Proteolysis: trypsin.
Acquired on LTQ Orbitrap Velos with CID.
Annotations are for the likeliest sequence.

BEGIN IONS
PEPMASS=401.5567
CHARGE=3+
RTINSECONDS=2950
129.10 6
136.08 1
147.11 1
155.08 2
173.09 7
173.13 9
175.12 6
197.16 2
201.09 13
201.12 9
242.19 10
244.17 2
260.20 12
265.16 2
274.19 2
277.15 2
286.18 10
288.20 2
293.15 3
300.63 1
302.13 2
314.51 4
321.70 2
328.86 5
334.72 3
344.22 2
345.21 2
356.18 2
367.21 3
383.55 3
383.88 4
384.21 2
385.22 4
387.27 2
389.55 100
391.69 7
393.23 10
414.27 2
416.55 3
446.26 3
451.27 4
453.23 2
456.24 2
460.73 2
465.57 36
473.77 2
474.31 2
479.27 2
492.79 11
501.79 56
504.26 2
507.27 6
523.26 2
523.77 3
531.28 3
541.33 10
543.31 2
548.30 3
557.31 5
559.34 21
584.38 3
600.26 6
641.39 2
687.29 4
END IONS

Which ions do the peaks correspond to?
175.12 -> y1 | 274.19 -> y2 | 387.27 -> y3 | 474.31 -> y4 | 286.18 -> y5++ | 321.70 -> y6++ | 451.27 -> y8++ | 501.79 -> y9++ | 201.09 -> b2 | 302.13 -> b3 | 492.79 -> y9-H2O++ | 557.31 -> y10-H2O++ | 356.18 -> b7-H2O++ | 456.24 -> b9-H2O++ | 173.09 -> a2

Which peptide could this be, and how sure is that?
AETMKAPSLVR
ID confidence: 0.99

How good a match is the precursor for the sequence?
Theoretical m/z = 401.5569, thus error = -0.5 ppm.

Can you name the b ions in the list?
b2 and b3.